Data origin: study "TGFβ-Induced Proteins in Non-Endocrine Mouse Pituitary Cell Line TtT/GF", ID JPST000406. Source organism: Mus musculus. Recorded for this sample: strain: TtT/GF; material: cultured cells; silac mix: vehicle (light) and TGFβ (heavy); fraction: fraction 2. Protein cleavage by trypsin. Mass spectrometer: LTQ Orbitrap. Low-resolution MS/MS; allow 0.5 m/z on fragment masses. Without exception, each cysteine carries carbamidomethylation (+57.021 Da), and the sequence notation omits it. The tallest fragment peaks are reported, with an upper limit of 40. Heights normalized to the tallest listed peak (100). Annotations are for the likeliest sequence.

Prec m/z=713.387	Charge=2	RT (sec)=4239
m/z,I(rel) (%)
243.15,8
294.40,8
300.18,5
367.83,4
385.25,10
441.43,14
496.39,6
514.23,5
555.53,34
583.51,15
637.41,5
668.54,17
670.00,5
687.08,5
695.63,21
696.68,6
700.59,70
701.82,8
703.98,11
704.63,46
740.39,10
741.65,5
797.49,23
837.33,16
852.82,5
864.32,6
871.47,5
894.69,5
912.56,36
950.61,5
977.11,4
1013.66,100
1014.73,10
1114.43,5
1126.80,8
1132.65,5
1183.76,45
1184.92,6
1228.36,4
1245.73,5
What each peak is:
- 294.40: y2 +LR[Label:13C(6)]
- 441.43: y3 +F
- 555.53: y4 +N
- 668.54: y5 +I
- 797.49: y6 +E
- 912.56: y7 +D
- 1013.66: y8 +T
- 1126.80: y9 +L
- 1183.76: y10 +G
- 243.15: b2 +LE
- 300.18: b3 +G
- 514.23: b5 +LT
- 871.47: b8 +DEI
- 1132.65: b10 +NF
- 1245.73: b11 +L
- 894.69: y7-H2O
- 583.51: y10-H2O(2+)
- 496.39: b5-H2O
- 740.39: b7-H2O
- 385.25: a4
- 704.63: p-H2O(2+)
- 1014.73: y8 iso1
- 1184.92: y10 iso1
Matches:
#1 LEGLTDEINFLR[Label:13C(6)] [confident, 99%]
Modified residues: a heavy SILAC label on R12
Share of listed intensity explained: 70%
Backbone bonds with an ion: 10 of 11
Precursor neutral mass: 1424.759 Da